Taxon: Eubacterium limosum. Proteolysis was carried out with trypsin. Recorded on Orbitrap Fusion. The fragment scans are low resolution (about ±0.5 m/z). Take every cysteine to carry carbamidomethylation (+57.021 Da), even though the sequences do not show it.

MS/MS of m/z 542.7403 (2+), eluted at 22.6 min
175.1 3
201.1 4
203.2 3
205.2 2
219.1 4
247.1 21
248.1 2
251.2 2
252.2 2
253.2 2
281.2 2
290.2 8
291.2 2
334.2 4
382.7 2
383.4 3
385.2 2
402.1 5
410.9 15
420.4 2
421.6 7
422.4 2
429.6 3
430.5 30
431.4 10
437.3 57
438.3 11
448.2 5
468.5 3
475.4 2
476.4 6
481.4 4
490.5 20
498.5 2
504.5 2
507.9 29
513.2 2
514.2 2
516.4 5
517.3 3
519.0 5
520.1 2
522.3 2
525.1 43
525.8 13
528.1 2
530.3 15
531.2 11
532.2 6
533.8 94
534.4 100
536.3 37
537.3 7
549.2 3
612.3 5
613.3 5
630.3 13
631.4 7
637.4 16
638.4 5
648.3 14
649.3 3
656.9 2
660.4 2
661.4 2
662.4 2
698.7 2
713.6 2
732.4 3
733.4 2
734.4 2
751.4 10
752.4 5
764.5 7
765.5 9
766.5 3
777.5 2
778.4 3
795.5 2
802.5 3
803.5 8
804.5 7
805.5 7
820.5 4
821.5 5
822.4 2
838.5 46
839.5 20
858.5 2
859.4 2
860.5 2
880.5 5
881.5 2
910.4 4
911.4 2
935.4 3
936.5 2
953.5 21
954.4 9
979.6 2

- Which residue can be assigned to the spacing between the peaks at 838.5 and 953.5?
  Here the gap is 115.0, a match for aspartate (D) with its residue mass of 115.0.

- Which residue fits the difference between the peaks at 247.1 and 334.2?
  A gap of 87.1 fits serine (S), residue mass 87.0.

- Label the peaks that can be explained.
  y1 175.1 | a2 219.1 | b2 247.1 | y2 290.2 | b3 334.2 | y7-H2O++ 410.9 | y3 437.3 | y3 isotope 438.3 | b4 448.2 | precursor-H2O++ 533.8 | y4 536.3 | y4 isotope 537.3 | b5 549.2 | b6-H2O 630.3 | y5 637.4 | y5 isotope 638.4 | b6 648.3 | b6 isotope 649.3 | y6 751.4 | y6 isotope 752.4 | b7-H2O 777.5 | b7-NH3 778.4 | y7-H2O 820.5 | y7-NH3 821.5 | y7-NH3 isotope 822.4 | y7 838.5 | y7 isotope 839.5 | b8 910.4 | b8 isotope 911.4 | y8-H2O 935.4 | y8 953.5 | y8 isotope 954.4

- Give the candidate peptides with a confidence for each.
  #1 MDSNTVFDR | 0.99

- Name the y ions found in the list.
  y1, y2, y3, y4, y5, y6, y7 and y8.